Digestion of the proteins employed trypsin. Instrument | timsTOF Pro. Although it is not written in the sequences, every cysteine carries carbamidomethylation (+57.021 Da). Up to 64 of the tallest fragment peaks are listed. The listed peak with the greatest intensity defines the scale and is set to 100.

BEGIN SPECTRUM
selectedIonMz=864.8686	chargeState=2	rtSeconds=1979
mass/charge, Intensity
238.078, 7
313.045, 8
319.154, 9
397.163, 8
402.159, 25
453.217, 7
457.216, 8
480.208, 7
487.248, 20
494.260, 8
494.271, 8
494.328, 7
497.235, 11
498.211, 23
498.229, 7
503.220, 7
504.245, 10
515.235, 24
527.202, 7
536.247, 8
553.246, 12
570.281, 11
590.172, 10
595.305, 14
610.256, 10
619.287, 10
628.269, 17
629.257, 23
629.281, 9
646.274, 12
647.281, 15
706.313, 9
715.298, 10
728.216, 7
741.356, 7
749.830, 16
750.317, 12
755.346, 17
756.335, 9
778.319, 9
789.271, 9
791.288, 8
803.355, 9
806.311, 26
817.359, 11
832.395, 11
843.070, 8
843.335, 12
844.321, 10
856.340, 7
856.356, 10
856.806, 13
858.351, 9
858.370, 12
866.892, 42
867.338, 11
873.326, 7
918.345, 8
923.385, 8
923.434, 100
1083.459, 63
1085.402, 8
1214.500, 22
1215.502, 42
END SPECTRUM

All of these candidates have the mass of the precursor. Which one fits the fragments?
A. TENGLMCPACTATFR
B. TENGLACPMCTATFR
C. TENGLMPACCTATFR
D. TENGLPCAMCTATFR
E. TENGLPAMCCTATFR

(A)
The b and y ions that match come to 9 for A, 5 for B, 7 for C, 5 for D and 5 for E.

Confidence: 0.99
Peak identities: 402.159 (b4) | 453.217 (y8-H2O++) | 487.248 (a5) | 494.271 (y4) | 497.235 (b5-H2O) | 498.211 (b5-NH3) | 515.235 (b5) | 628.269 (b6-H2O) | 629.257 (b6-NH3) | 646.274 (b6) | 749.830 (y13++) | 755.346 (y6) | 778.319 (a7) | 806.311 (b7) | 856.356 (prec-NH3++) | 923.434 (y8) | 1083.459 (y9) | 1214.500 (y10)